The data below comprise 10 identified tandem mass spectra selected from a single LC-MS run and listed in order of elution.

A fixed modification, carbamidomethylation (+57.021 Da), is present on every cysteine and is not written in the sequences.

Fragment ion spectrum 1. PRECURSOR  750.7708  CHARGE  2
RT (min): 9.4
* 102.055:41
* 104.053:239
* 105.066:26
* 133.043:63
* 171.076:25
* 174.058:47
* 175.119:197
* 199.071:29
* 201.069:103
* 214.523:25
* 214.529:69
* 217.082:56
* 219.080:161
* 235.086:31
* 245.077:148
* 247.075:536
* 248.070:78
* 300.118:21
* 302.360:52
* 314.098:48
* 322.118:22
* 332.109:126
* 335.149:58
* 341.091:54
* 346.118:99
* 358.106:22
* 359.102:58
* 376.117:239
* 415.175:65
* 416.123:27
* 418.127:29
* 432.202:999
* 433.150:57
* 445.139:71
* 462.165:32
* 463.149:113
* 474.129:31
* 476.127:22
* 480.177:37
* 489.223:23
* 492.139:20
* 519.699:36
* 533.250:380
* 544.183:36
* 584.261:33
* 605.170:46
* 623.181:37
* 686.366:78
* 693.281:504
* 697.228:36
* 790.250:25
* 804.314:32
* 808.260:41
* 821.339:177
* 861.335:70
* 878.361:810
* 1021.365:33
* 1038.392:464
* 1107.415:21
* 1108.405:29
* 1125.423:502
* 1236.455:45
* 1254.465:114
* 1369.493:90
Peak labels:
y1 +R: 175.119
y2 +C: 335.149
y3 +P: 432.202
y4 +T: 533.250
y5 +C: 693.281
y6 +Q: 821.339
y7 +G: 878.361
y8 +C: 1038.392
y8++: 519.699
y9 +S: 1125.423
y10 +E: 1254.465
y11 +D: 1369.493
b2 +MD: 247.075
b3 +E: 376.117
b4 +S: 463.149
b5 +C: 623.181
b7 +GQ: 808.260
y3-NH3: 415.175
y6-NH3: 804.314
y7-NH3: 861.335
y8-NH3: 1021.365
y9-H2O: 1107.415
y9-NH3: 1108.405
y10-H2O: 1236.455
b3-H2O: 358.106
b4-H2O: 445.139
b5-H2O: 605.170
b7-H2O: 790.250
a2: 219.080
internal ES-H2O: 199.071
internal ES: 217.082
internal DE: 245.077
internal SC: 248.070
internal DES-H2O: 314.098
internal DES: 332.109
internal CGQ: 346.118
internal SCGQ: 433.150
internal DESC: 492.139
imm. E: 102.055
imm. M: 104.053
imm. C(cam): 133.043
Proposed peptide: MDESCGQCTPCR
Est. probability: 0.99
Monoisotopic mass: 1499.5262 Da
Precursor error: +0.6 ppm
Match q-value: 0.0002

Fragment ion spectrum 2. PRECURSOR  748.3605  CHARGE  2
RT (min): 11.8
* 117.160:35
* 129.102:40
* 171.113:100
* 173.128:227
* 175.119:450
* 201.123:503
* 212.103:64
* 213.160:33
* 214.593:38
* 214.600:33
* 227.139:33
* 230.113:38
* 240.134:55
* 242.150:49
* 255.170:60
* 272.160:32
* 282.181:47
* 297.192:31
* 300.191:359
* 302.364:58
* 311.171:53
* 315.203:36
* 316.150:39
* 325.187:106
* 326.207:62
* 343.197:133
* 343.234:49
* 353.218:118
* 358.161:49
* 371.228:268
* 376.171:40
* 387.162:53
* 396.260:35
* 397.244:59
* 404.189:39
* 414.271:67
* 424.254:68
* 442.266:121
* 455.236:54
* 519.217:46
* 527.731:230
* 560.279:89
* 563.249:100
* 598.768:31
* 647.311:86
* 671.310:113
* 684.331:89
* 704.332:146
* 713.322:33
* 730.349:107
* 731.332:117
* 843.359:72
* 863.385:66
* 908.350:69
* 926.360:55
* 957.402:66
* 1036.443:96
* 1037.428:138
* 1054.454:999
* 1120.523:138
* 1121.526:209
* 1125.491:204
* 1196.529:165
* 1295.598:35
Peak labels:
y4: 455.236
y6 +SE: 671.310
y8 +GD: 843.359
y9 +N: 957.402
y10 +P: 1054.454
y10++: 527.731
y11 +A: 1125.491
y11++: 563.249
y12 +A: 1196.529
y12++: 598.768
y13 +V: 1295.598
b2 +SL: 201.123
b3 +V: 300.191
b4 +A: 371.228
b5 +A: 442.266
y1-H2O: 129.102
y10-H2O: 1036.443
y10-NH3: 1037.428
y10-NH3++: 519.217
b3-H2O: 282.181
b4-H2O: 353.218
b5-H2O: 424.254
a2: 173.128
a4: 343.234
a5: 414.271
internal VA: 171.113
internal PN: 212.103
internal LV: 213.160
internal AAP: 240.134
internal VAA: 242.150
Proposed peptide: SLVAAPNGDSEGNHK
Est. probability: 0.99
Monoisotopic mass: 1494.7063 Da
Precursor error: +0.1 ppm
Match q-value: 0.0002

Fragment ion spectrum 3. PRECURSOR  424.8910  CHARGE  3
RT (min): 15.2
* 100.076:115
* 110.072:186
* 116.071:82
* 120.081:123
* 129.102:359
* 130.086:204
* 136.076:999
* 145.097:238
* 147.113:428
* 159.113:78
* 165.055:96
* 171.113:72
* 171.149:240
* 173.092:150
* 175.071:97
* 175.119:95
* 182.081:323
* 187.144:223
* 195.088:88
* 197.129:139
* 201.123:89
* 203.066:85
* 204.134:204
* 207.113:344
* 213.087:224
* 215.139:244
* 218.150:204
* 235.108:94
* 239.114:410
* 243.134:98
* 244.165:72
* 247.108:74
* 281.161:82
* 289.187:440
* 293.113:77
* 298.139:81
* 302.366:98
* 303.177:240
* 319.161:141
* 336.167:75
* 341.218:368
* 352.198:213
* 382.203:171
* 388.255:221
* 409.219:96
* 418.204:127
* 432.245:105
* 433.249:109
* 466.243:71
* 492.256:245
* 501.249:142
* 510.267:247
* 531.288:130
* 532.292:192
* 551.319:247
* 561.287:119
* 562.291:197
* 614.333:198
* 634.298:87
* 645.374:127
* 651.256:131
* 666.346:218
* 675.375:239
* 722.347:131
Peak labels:
y1 +K: 147.113
y2 +A: 218.150
y3 +A: 289.187
y3++: 145.097
y4 +V: 388.255
y5 +Y: 551.319
y6 +D: 666.346
y7++ +P: 382.203
b2 +TH: 239.114
b3 +I: 352.198
b4 +G: 409.219
b5 +T: 510.267
b7 +PD: 722.347
y1-H2O: 129.102
y1-NH3: 130.086
y2-NH3: 201.123
b5-H2O: 492.256
internal IG: 171.113
internal PD: 213.087
imm. H: 110.072
imm. Y: 136.076
Proposed peptide: THIGTPDYVAAK
Est. probability: 0.99
Monoisotopic mass: 1271.6510 Da
Precursor error: +0.1 ppm
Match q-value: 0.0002

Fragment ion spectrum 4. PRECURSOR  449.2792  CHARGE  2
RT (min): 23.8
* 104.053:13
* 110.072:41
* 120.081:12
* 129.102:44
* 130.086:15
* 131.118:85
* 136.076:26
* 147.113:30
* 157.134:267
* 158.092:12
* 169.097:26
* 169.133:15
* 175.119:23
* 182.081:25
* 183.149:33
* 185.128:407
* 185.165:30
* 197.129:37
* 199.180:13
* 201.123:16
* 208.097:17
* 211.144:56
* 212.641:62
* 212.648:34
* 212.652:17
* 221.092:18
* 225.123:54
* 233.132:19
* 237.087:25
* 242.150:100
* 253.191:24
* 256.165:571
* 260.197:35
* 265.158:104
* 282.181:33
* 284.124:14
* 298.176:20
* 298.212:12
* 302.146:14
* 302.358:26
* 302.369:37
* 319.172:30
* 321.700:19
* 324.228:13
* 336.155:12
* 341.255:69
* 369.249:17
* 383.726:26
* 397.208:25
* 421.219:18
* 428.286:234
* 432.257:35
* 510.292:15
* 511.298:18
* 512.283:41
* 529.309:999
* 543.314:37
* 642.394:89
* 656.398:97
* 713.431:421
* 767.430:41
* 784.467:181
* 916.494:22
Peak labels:
y1 +R: 175.119
y3 +SG: 319.172
y4 +I: 432.257
y5 +P: 529.309
y5++: 265.158
y6 +L: 642.394
y6++: 321.700
y7 +A: 713.431
y8 +A: 784.467
b2 +IA: 185.128
b3 +A: 256.165
b4 +L: 369.249
y1-NH3: 158.092
y3-NH3: 302.146
y5-H2O: 511.298
y5-NH3: 512.283
a2: 157.134
a4: 341.255
internal LP-CO: 183.149
internal IS: 201.123
internal LP: 211.144
internal ALP: 282.181
internal PIS: 298.176
internal LPI: 324.228
Proposed peptide: IAALPISGR
Est. probability: 0.99
Monoisotopic mass: 896.5444 Da
Precursor error: -0.6 ppm
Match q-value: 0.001

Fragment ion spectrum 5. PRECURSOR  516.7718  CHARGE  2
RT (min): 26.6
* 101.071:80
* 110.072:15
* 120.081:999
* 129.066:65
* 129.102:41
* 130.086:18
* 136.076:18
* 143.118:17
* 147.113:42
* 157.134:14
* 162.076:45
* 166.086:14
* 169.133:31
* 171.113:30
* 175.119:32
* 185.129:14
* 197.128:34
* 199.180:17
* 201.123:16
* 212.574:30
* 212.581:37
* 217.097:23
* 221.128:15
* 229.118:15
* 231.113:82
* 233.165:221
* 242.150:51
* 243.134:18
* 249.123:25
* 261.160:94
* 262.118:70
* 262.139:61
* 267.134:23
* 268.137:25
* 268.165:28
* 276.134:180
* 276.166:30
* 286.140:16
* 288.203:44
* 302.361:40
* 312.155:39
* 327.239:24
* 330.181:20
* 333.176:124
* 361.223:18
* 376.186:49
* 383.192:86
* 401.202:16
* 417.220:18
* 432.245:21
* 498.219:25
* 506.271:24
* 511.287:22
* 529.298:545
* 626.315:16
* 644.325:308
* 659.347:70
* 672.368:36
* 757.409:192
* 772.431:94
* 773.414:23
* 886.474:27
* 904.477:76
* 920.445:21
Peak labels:
y1 +K: 147.113
y2 +D: 262.139
y3 +A: 333.176
y4 +V: 432.245
y5 +P: 529.298
y6 +D: 644.325
y7 +L: 757.409
y8 +F: 904.477
b2 +GA: 129.066
b3 +F: 276.134
y1-H2O: 129.102
y1-NH3: 130.086
y5-H2O: 511.287
y6-H2O: 626.315
y8-H2O: 886.474
a2: 101.071
internal VA-CO: 143.118
internal PV-CO: 169.133
internal VA: 171.113
internal PV: 197.128
internal LD-CO: 201.123
internal LD: 229.118
internal FL-CO: 233.165
internal FL: 261.160
internal PVA: 268.165
internal VAD: 286.140
internal DPV: 312.155
internal FLD: 376.186
internal DPVA: 383.192
imm. F: 120.081
Proposed peptide: GAFLDPVADK
Est. probability: 0.99
Monoisotopic mass: 1031.5288 Da
Precursor error: +0.3 ppm
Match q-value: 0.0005

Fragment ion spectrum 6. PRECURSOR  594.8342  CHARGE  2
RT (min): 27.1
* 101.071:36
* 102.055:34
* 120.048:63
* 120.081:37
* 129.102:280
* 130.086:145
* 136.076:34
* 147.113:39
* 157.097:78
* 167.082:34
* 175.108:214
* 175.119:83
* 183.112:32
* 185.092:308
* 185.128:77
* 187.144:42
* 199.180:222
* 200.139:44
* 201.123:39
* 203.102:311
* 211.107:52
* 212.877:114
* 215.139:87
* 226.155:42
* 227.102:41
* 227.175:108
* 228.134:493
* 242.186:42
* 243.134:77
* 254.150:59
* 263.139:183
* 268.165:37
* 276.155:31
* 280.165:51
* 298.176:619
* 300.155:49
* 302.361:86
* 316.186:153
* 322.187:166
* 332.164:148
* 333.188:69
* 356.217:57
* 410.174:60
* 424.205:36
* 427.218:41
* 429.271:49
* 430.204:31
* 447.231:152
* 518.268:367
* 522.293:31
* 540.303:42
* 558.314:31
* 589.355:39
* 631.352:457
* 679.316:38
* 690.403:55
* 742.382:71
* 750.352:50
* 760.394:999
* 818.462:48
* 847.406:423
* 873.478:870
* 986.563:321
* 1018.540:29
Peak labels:
y1 +R: 175.119
y3 +GT: 333.188
y4 +N: 447.231
y5 +A: 518.268
y6 +I: 631.352
y7 +E: 760.394
y8 +I: 873.478
y9 +I: 986.563
b2 +TT: 203.102
b3 +I: 316.186
b4 +I: 429.271
b5 +E: 558.314
y4-NH3: 430.204
y7-H2O: 742.382
b2-H2O: 185.092
b3-H2O: 298.176
b5-H2O: 540.303
a2: 175.108
internal IA: 185.128
internal TI-CO: 187.144
internal II-CO: 199.180
internal TI: 215.139
internal II: 227.175
internal IE: 243.134
internal IIE: 356.217
imm. E: 102.055
Proposed peptide: TTIIEIANGTR
Est. probability: 0.99
Monoisotopic mass: 1187.6510 Da
Precursor error: +2.4 ppm
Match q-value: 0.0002

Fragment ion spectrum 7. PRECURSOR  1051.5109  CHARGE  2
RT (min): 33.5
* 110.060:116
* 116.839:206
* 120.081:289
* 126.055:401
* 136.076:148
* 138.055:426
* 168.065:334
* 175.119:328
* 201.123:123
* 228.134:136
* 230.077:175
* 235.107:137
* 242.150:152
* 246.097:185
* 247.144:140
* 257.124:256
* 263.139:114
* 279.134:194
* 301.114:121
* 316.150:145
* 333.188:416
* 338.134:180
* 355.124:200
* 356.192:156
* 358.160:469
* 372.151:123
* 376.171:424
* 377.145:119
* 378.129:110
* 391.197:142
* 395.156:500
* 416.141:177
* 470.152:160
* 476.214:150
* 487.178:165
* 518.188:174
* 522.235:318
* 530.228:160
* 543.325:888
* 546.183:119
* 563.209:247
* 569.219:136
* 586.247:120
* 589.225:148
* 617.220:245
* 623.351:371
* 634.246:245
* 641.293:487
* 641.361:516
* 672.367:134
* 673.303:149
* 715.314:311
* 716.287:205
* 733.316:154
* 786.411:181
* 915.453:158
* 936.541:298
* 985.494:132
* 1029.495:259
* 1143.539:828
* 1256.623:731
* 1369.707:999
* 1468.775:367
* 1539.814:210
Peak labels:
y1 +R: 175.119
y3 +GT: 333.188
y5 +PI: 543.325
y6 +E: 672.367
y7 +N: 786.411
y8 +Q[+0.9840]: 915.453
y9 +N: 1029.495
y10 +N: 1143.539
y11 +L: 1256.623
y12 +L: 1369.707
y13 +V: 1468.775
y14 +A: 1539.814
b3 +FDD: 378.129
b5 +NA: 563.209
b6 +A: 634.246
b7 +V: 733.316
b5-NH3: 546.183
b6-NH3: 617.220
b7-NH3: 716.287
a2: 235.107
internal LN: 228.134
internal DN: 230.077
internal AAV: 242.150
internal NAA: 257.124
internal DNA: 301.114
internal NAAV: 356.192
internal DNAA: 372.151
internal DDNA: 416.141
internal NQ[+0.9840]NE: 487.178
imm. F: 120.081
Proposed peptide: FDDNAAVLLNNQ[+0.9840]NEPIGTR
Est. probability: 0.95
Monoisotopic mass: 2101.0076 Da
Precursor error: -0.2 ppm
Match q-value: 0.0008

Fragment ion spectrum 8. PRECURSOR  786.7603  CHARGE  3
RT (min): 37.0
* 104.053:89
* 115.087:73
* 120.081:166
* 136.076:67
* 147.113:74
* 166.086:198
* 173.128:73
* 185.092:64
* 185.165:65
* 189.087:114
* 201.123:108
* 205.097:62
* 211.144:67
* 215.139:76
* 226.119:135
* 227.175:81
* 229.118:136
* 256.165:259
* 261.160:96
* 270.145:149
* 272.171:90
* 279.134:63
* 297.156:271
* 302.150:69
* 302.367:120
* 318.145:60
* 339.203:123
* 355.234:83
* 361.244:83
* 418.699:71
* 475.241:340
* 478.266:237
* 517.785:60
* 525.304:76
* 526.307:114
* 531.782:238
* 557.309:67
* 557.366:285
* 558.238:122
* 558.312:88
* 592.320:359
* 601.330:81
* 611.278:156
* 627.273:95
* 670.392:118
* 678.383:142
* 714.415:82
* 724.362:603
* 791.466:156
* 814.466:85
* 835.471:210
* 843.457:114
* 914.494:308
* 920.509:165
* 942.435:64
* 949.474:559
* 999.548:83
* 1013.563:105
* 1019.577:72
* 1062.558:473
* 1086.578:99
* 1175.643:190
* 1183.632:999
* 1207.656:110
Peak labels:
y1 +K: 147.113
y3 +TL: 361.244
y5 +PV: 557.366
y7 +EQ: 814.466
y9 +NA: 999.548
y10 +S: 1086.578
y11 +P: 1183.632
y11++: 592.320
b2 +TS: 189.087
b6: 611.278
b7 +L: 724.362
b9 +PQ: 949.474
b9++: 475.241
b10 +I: 1062.558
b10++: 531.782
b11 +I: 1175.643
y19-NH3++: 1019.577
internal VT-CO: 173.128
internal PS: 185.092
internal VT: 201.123
internal LP: 211.144
internal TL: 215.139
internal PQ: 226.119
internal LL: 227.175
internal LPQ: 339.203
internal QII: 355.234
internal PSNAEQ: 627.273
Proposed peptide: TSDGHLLPQIIPSNAEQPVTLK
Est. probability: 0.99
Monoisotopic mass: 2357.2591 Da
Precursor error: -0.0 ppm
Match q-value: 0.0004

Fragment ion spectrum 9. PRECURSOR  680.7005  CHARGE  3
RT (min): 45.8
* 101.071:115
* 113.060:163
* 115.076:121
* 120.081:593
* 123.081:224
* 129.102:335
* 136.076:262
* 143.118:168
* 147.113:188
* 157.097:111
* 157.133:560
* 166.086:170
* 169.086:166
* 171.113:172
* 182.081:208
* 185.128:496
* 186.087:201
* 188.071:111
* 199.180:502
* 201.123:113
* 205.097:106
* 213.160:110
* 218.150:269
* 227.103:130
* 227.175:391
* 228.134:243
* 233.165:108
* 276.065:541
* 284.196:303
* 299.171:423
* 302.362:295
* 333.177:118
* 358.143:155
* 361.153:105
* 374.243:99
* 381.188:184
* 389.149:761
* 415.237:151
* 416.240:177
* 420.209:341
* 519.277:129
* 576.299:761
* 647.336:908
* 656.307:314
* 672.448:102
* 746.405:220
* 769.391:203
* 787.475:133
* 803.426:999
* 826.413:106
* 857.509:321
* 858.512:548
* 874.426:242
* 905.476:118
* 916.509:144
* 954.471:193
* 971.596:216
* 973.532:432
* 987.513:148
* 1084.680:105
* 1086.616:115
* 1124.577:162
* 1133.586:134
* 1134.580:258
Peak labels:
y1 +K: 147.113
y2 +A: 218.150
y3 +D: 333.177
y4 +S: 420.209
y5 +V: 519.277
y6 +G: 576.299
y7 +A: 647.336
y8 +V: 746.405
y9 +G: 803.426
y10 +L: 916.509
y11 +G: 973.532
y12 +L: 1086.616
b2 +AI: 185.128
b3 +N: 299.171
b6 +PQ[+0.9840]M: 656.307
b7 +I: 769.391
b8 +G: 826.413
b9 +Q: 954.471
b11 +LG: 1124.577
y1-H2O: 129.102
y2-NH3: 201.123
a2: 157.133
internal IG-CO: 143.118
internal GV: 157.097
internal IG: 171.113
internal GQ: 186.087
internal PQ[+0.9840]: 227.103
internal IN: 228.134
internal LGL: 284.196
internal PQ[+0.9840]M: 358.143
imm. Q: 101.071
Proposed peptide: AINPQ[+0.9840]MIGQLGLGVAGVSDAK
Est. probability: 0.90
Monoisotopic mass: 2039.0721 Da
Precursor error: +3.7 ppm
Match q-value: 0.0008

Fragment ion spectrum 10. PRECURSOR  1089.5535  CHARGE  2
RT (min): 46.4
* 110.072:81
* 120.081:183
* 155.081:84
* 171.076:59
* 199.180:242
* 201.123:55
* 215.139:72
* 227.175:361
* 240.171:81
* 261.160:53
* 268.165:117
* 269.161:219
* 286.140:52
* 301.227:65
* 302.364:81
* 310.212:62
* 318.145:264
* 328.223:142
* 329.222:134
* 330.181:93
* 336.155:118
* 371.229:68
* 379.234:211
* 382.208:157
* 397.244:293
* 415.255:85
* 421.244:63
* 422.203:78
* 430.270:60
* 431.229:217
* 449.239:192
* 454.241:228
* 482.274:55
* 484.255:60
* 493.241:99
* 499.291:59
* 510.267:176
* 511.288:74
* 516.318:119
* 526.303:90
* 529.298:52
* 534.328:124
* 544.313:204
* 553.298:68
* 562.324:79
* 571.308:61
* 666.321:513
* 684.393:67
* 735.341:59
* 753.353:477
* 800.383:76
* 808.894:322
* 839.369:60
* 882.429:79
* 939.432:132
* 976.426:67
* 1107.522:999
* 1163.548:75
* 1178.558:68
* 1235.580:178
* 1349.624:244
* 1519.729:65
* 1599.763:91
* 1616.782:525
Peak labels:
y2 +HL: 269.161
y4 +GQ: 454.241
y6 +PD: 666.321
y7 +S: 753.353
y8 +W: 939.432
y10 +PA: 1107.522
y11 +A: 1178.558
y12 +G: 1235.580
y13 +N: 1349.624
y15 +GI: 1519.729
y16 +P: 1616.782
y16++: 808.894
y17++ +F: 882.429
b2 +LI: 227.175
b3 +T: 328.223
b4 +S: 415.255
b5 +F: 562.324
y7-H2O: 735.341
y16-NH3: 1599.763
y16-NH3++: 800.383
b3-H2O: 310.212
b4-H2O: 397.244
b5-H2O: 544.313
a2: 199.180
a5: 534.328
internal PG: 155.081
internal IT: 215.139
internal PGI: 268.165
internal TSF-H2O: 318.145
internal TSF: 336.155
internal PGIN: 382.208
internal ITSF: 449.239
internal PGINGA: 510.267
imm. H: 110.072
imm. F: 120.081
Proposed peptide: LITSFPGINGAPAWSPDGQHL
Est. probability: 0.99
Monoisotopic mass: 2177.0906 Da
Precursor error: +0.9 ppm
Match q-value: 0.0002

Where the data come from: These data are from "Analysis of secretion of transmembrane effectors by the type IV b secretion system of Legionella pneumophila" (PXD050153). The material is from Legionella pneumophila. Protease: trypsin. Instrument: Q Exactive; fragmentation: HCD.